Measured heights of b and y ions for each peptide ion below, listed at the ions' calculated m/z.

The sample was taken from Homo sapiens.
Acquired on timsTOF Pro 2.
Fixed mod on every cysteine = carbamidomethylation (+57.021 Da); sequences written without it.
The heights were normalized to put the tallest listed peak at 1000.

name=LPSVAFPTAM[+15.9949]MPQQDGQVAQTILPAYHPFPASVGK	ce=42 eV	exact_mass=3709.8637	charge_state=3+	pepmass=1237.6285
             Peak m/z    Relative intensity            assignment
               461.27                  1000                    y5
               468.28                   868                    b5
               615.35                   397                    b6
               802.45                   735                    y8
              1041.06                   765               y20(2+)
              1270.66                   684                   y12
//

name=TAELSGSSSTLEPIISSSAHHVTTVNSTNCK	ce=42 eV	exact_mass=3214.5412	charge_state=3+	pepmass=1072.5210
             Peak m/z    Relative intensity            assignment
               302.13                  1000                    b3
               415.22                   840                    b4
               502.25                   591                    b5
               559.27                   319                    b6
               646.30                   333                    b7
               733.34                   202                    b8
               820.37                   671                    b9
               921.42                   610                   b10
               978.48                   620               y18(2+)
              1024.47                   296                    y9
              1163.54                   465                   b12
              1242.11                   634               y23(2+)
              1401.17                   193               y27(2+)
//

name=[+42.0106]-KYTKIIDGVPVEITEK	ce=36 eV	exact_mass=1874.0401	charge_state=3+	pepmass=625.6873
             Peak m/z    Relative intensity            assignment
               276.16                   604                    y2
               408.23                   532                y7(2+)
               457.76                   848                y8(2+)
               481.27                   644                b8(2+)
               530.81                   616                b9(2+)
               579.33                   820               b10(2+)
               600.33                   616               y11(2+)
               676.40                   520                    b5
               718.40                   400                    y6
               815.45                   456                    y7
               961.54                  1000                    b8
              1060.60                    40                    b9
//

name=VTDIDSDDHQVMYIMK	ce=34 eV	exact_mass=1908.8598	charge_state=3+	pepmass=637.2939
             Peak m/z    Relative intensity            assignment
               278.15                   573                    y2
               316.15                   545                    b3
               391.24                   379                    y3
               525.27                   455                y8(2+)
               554.30                   277                    y4
               563.74                   142               b10(2+)
               631.29                   506                    b6
               683.81                  1000               y11(2+)
               741.32                   478               y12(2+)
               746.32                   178                    b7
               784.41                   455                    y6
               797.87                   439               y13(2+)
               855.38                   490               y14(2+)
               905.90                   791               y15(2+)
               912.47                   292                    y7
              1126.46                   387                   b10
              1366.61                   217                   y11
//

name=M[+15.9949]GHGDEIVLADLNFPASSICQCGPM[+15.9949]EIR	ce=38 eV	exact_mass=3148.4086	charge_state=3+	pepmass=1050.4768
             Peak m/z    Relative intensity            assignment
               503.73                   491                y8(2+)
               577.76                   653               b11(2+)
               634.30                  1000               b12(2+)
               643.21                   354                    b6
               661.33                   484                    y5
               691.32                   404               b13(2+)
               718.36                   284                    y6
               764.86                   849               b14(2+)
               811.36                   172               y14(2+)
               813.39                   516               b15(2+)
               848.90                   305               b16(2+)
               855.37                   354                    b8
               878.39                   368                    y7
               884.89                   358               y15(2+)
               892.42                   432               b17(2+)
               968.45                   579                    b9
              1006.44                   505                    y8
              1039.49                   256                   b10
              1136.52                   326               b21(2+)
              1166.48                   379                    y9
              1279.56                   147                   y10
              1366.59                   246                   y11
              1381.64                   154                   b13
//

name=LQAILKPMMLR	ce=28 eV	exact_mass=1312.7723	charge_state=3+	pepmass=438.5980
             Peak m/z    Relative intensity            assignment
               242.15                   245                    b2
               313.19                   123                    b3
               324.17                   235                y5(2+)
               388.22                   228                y6(2+)
               419.24                   265                    y3
               426.27                   216                    b4
               444.76                   287                y7(2+)
               501.30                   169                y8(2+)
               536.82                   329                y9(2+)
               550.28                   404                    y4
               600.85                   304               y10(2+)
               647.34                  1000                    y5
               764.50                   188                    b7
               775.43                   285                    y6
               888.52                   514                    y7
              1001.60                    93                    y8
              1072.64                   152                    y9
//

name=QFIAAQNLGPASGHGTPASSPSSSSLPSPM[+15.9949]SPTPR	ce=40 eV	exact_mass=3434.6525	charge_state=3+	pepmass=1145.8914
             Peak m/z    Relative intensity            assignment
               389.22                   771                    b3
               531.29                   701                    b5
               772.37                   924               y15(2+)
               773.39                   958                    b7
               886.48                   958                    b8
               943.45                   611               y19(2+)
               946.97                   938               b20(2+)
               985.48                   729                    y9
              1126.04                  1000               b24(2+)
              1169.56                   819               b25(2+)
              1247.09                   806               y26(2+)
//

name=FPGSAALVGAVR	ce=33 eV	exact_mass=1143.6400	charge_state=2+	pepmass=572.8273
             Peak m/z    Relative intensity            assignment
               274.19                   485                    y2
               302.15                   619                    b3
               402.25                  1000                    y4
               501.31                   624                    y5
               531.26                   119                    b6
               614.40                   675                    y6
               685.44                   583                    y7
               743.41                   433                    b8
               756.47                   639                    y8
               843.50                   887                    y9
               900.53                   871                   y10
               997.58                   634                   y11
//

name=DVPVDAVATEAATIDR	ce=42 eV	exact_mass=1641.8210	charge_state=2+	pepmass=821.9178
             Peak m/z    Relative intensity            assignment
               312.16                   595                    b3
               403.23                   570                    y3
               411.22                   580                    b4
               504.28                   510                    y4
               526.25                   610                    b5
               575.31                   690                    y5
               597.29                   325                    b6
               646.35                   510                    y6
               696.36                   290                    b7
               767.39                   615                    b8
               775.39                   515                    y7
               876.44                   495                    y8
               947.48                  1000                    y9
              1046.55                   115                   y10
              1117.58                   500                   y11
              1139.56                   260                   b12
              1232.61                   715                   y12
//

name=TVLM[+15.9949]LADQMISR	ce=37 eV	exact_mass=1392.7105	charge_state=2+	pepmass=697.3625
             Peak m/z    Relative intensity            assignment
               262.15                   357                    y2
               314.21                   514                    b3
               375.24                   544                    y3
               461.24                   432                    b4
               506.28                   687                    y4
               574.33                   350                    b5
               634.33                   595                    y5
               645.36                   418                    b6
               749.36                   371                    y6
               760.39                   330                    b7
               820.40                   687                    y7
               888.45                   323                    b8
               933.48                  1000                    y8
              1019.49                    34                    b9
              1080.52                   194                    y9
              1193.60                   979                   y10
//